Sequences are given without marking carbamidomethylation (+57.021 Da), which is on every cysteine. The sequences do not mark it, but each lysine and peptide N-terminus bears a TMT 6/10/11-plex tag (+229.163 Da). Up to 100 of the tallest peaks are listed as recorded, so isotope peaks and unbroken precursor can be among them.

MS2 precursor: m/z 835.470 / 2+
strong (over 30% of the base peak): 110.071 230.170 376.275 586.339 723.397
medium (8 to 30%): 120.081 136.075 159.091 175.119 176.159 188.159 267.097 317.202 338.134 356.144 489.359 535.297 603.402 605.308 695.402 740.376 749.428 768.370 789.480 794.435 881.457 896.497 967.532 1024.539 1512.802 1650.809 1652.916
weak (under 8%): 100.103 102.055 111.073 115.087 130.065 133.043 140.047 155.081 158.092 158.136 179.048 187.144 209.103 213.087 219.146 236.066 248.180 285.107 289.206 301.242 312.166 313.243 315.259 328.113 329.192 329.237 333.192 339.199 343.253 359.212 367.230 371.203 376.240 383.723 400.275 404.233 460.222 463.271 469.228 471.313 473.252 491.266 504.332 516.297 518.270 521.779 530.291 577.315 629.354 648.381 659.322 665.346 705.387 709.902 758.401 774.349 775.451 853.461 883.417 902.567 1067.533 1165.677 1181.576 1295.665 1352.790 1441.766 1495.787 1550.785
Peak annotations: 230.17 -> whole tag, 376.28 -> y(1), 768.37 -> b(5), 881.46 -> b(6), 789.48 -> y(4), 605.31 -> b(4), 603.40 -> y(3), 740.38 -> a(5), 489.36 -> y(2), 317.20 -> b(1), 159.09 -> imm. W, 136.08 -> imm. Y, 1181.58 -> b(8), 473.25 -> b(3)-H2O, 289.21 -> a(1), 491.27 -> b(3), 902.57 -> y(5), 404.23 -> b(2), 853.46 -> a(6), 376.24 -> a(2), 1067.53 -> b(7), 577.32 -> a(4), 463.27 -> a(3)
Plausible peptides: {"SSSNYIWNLK": "99%"}
PTMs: only the fixed ones | Chemical formula: C71[13C]8H122N16[15N]2O21 | Calculated monoisotopic mass: 1668.9241 Da | Backbone bonds with an ion: 9 of 9

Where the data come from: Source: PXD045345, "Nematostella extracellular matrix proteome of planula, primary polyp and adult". Organism(s): Nematostella vectensis. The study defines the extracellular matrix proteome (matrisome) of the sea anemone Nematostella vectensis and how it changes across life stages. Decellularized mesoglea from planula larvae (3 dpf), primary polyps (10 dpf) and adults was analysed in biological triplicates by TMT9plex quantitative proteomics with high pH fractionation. Digestion of the proteins employed trypsin. Recorded on Q Exactive.